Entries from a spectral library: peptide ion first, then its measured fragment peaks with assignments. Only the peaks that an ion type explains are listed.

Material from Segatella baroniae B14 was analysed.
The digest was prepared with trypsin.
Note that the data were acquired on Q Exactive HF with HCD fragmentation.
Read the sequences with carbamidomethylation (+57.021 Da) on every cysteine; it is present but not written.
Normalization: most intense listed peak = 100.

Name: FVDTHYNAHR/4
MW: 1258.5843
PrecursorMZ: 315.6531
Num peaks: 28
110.072 24 immonium H
120.081 100 immonium F
136.076 8 immonium Y
156.593 2 y2^2
158.092 2 y1-NH3
175.119 15 y1
219.149 7 a2
239.114 6 int(TH)
266.465 3 y6^3
273.136 2 int(HY-CO)
300.147 3 y7^3
301.130 3 int(HY)
312.177 8 y2
322.152 2 y5-NH3^2
330.662 2 y5^2
336.130 4 int(DTH-H2O)
354.141 6 int(DTH)
383.215 5 y3
390.678 2 y6-NH3^2
399.194 20 y6^2
449.718 9 y7^2
480.233 2 y4-NH3
497.258 14 y4
507.231 16 y8^2
517.206 2 int(DTHY)
643.296 3 y5-NH3
660.321 29 y5
797.384 3 y6
How sure: firm, 99%

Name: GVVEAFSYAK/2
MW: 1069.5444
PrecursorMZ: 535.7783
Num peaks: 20
84.081 9 immonium K-NH3
120.081 8 immonium F
129.102 100 a2
130.086 7 y1-NH3
136.076 9 immonium Y
147.113 15 y1
157.097 42 b2
201.123 31 y2-NH3
218.150 16 y2
229.118 29 int(VE)
256.165 14 b3
300.155 8 int(VEA)
306.143 4 int(AFS)
381.212 16 y3
468.244 23 y4
615.313 23 y5
686.349 58 y6
797.382 11 y7-H2O
815.392 47 y7
914.461 25 y8
How sure: firm, 99%

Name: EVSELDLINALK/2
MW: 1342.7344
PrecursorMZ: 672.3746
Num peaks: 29
102.055 16 a1
129.102 6 y1-H2O
130.086 6 y1-NH3
147.113 12 y1
189.087 11 int(SE-CO)
199.071 21 int(SE-H2O)
201.123 100 a2
211.108 14 b2-H2O
217.082 36 int(SE)
229.118 21 b2
260.197 9 y2
298.140 18 b3-H2O
299.172 9 int(INA)
316.149 4 b3
330.166 8 int(SEL)
331.234 10 y3
342.202 6 int(LDL)
412.256 5 int(LINA)
427.182 16 b4-H2O
428.250 6 y4-NH3
445.194 11 b4
445.277 33 y4
540.262 7 b5-H2O
558.274 6 b5
558.361 21 y5
786.472 54 y7
899.556 42 y8
1028.599 9 y9
1115.631 49 y10
How sure: firm, 99%

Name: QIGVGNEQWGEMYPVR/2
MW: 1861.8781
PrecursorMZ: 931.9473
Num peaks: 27
175.119 19 y1
197.128 22 int(PV)
214.154 38 a2
224.138 8 b2-H2O
242.149 20 b2
281.160 11 b3-H2O
299.171 17 b3
354.215 13 y3-NH3
371.239 71 y3
380.229 9 b4-H2O
381.211 14 b4-NH3
534.303 33 y4
552.281 8 b6-NH3
665.341 35 y5
681.320 24 b7-NH3
794.385 12 y6
851.406 90 y7
922.940 84 precursor-H2O^2
1037.486 83 y8
1148.511 13 y9-NH3
1165.542 54 y9
1294.580 29 y10
1408.628 22 y11
1448.632 10 y12-NH3
1465.650 100 y12
1564.717 14 y13
1621.740 85 y14
How sure: firm, 99%